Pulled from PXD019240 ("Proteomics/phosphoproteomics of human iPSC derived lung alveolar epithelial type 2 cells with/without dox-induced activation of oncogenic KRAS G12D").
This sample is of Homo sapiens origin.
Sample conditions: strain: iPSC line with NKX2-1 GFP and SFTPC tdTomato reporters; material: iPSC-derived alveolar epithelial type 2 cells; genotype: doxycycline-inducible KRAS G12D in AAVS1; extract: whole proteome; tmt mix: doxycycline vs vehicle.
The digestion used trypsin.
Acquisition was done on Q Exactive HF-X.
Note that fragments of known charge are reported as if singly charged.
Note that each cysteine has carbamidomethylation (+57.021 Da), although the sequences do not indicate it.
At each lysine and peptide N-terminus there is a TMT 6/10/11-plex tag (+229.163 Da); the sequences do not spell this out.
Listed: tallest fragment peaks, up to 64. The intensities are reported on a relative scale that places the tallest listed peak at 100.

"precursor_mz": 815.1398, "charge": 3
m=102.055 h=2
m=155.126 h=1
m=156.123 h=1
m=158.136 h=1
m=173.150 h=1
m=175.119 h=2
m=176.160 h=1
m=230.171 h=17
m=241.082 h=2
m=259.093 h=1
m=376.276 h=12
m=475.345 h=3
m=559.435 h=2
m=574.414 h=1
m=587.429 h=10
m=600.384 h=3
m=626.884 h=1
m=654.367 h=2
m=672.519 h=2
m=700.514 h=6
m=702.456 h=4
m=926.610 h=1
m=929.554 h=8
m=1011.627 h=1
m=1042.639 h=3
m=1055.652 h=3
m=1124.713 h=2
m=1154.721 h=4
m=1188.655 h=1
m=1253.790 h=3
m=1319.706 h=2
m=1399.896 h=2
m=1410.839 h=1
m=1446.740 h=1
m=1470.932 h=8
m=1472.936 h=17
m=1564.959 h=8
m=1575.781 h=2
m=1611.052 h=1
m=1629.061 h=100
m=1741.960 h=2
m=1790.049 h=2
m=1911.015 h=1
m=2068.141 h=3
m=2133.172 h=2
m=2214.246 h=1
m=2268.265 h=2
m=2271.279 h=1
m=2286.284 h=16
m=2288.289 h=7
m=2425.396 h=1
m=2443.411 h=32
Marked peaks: 376.276 (y1), 654.367 (y3), 1011.627 (y4), 1124.713 (y5), 1741.960 (y10), 587.429 (b1), 702.456 (b2), 1319.706 (b7), 1790.049 (b9), 2068.141 (b11), 559.435 (a1), 2443.411 (prec), 102.055 (immonium E), 230.171 (tag ion)
Interpretation: KDSQICELKYDK
Estimated confidence: 90%
Competing matches: none in contention
Mods: only the fixed ones
Calculated mass: 2442.3964 Da
Precursor error: +0.5 ppm
Share of listed intensity explained: 30%
Bonds covered: 6 of 11
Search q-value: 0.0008
Protein match: Mesencephalic astrocyte-derived neurotrophic factor (MANF, P55145)
Location: 112-123
Neutral mass: 2442.398 Da